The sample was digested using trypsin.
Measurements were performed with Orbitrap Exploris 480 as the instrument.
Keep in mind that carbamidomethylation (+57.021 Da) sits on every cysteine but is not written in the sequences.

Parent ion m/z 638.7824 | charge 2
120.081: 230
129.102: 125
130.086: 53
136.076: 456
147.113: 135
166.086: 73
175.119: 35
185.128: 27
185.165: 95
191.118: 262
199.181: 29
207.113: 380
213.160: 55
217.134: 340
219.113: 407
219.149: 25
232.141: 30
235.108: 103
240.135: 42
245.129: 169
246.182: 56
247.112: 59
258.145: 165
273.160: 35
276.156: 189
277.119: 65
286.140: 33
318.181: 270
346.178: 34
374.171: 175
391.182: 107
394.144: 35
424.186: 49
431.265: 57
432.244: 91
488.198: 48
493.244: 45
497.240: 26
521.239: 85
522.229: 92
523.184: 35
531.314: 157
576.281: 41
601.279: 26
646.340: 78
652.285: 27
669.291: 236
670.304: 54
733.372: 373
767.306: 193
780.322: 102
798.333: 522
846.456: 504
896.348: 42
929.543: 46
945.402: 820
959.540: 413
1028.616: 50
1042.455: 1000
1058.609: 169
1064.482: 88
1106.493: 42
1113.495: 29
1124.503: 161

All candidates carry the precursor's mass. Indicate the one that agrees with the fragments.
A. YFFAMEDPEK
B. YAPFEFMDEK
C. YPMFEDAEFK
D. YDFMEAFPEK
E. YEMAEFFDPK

Selected: B, YAPFEFMDEK. Matched b and y ions per candidate: 3 for A, 9 for B, 2 for C, 3 for D and 2 for E.

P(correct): 99%
What each peak is:
imm F	120.081
y1-H2O	129.102
y1-NH3	130.086
imm Y	136.076
y1	147.113
a2	207.113
int. PF-CO	217.134
b2	235.108
int. PF	245.129
y2-H2O	258.145
y2	276.156
int. FE	277.119
int. PFE	374.171
y3	391.182
int. FMD	394.144
int. FEF	424.186
int. PFEF	521.239
int. EFMD	523.184
int. PFEFM	652.285
y5	669.291
int. PFEFMD	767.306
y6-H2O	780.322
y6	798.333
y7	945.402
y8	1042.455
y9	1113.495